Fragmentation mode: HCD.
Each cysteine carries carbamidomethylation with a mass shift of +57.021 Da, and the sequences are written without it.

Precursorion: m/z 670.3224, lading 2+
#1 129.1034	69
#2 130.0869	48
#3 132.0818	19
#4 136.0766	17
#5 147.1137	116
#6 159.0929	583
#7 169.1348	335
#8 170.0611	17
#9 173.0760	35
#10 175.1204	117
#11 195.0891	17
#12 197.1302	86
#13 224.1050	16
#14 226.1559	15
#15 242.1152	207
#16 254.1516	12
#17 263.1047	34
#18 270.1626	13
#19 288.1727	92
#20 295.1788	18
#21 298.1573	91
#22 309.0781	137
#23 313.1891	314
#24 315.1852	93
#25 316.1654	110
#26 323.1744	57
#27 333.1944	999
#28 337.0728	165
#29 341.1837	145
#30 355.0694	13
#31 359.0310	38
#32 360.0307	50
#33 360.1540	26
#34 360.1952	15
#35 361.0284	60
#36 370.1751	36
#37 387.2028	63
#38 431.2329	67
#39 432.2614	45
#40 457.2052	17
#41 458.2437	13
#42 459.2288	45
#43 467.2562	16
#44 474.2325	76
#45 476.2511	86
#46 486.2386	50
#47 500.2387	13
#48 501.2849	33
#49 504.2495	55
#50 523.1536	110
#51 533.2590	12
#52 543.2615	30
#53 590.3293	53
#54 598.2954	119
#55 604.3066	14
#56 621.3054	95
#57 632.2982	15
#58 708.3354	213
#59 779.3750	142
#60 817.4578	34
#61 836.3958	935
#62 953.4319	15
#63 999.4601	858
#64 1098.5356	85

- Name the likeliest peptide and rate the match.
  SGPVYGASFSPDR
Match confidence: 99%

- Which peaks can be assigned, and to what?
  - y1, 175.1204
- y3, 387.2028
- y4, 474.2325
- y5, 621.3054
- y6, 708.3354
- y7, 779.3750
- y8, 836.3958
- y9, 999.4601
- y9^2, 500.2387
- y10, 1098.5356
- y11^2, 598.2954
- b3, 242.1152
- b4, 341.1837
- b5, 504.2495
- b10, 953.4319
- y3-NH3, 370.1751
- y4-NH3, 457.2052
- b3-H2O, 224.1050
- b4-H2O, 323.1744
- b5-H2O, 486.2386
- b6-H2O, 543.2615
- a4, 313.1891
- a5, 476.2511
- int(PV-CO), 169.1348
- int(PV), 197.1302
- int(GPV), 254.1516
- int(PVY), 360.1952
- imm. Y, 136.0766

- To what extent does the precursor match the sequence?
  The deviation from the calculated m/z of 670.3175 is +7.3 ppm.

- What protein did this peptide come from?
  Transcription initiation factor TFIID subunit 5 (TAF5, Q15542), residues 543 to 555.

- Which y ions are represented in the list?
  y1, y3, y4, y5, y6, y7, y8, y9, y10 and y11.